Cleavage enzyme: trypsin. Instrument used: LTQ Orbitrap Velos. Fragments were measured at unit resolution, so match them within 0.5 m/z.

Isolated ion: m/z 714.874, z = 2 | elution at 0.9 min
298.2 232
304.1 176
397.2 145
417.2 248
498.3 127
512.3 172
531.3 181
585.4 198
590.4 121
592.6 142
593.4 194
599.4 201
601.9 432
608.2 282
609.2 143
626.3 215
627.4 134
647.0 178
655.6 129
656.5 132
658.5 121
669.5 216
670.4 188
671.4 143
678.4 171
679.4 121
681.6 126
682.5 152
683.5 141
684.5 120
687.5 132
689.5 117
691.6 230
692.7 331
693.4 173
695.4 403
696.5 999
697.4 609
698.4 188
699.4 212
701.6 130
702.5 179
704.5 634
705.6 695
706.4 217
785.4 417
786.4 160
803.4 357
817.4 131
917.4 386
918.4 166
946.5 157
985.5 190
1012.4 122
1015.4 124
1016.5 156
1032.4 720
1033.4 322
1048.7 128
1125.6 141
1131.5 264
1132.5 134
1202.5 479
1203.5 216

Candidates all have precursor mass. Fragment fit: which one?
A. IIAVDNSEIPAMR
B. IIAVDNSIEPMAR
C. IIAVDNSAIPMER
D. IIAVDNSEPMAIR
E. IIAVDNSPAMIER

E, peptide IIAVDNSPAMIER.

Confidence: 99%
Peak labels:
298.2	b3
304.1	y2
397.2	b4
417.2	y3
512.3	b5
531.3	y4-NH3
601.9	y11++
626.3	b6
658.5	y12++
695.4	b7-H2O
699.4	y6-NH3
705.6	prec-H2O++
803.4	y7
917.4	y8
918.4	y8 13C
1012.4	b10
1015.4	y9-NH3
1032.4	y9
1033.4	y9 13C
1125.6	b11
1131.5	y10
1132.5	y10 13C
1202.5	y11
1203.5	y11 13C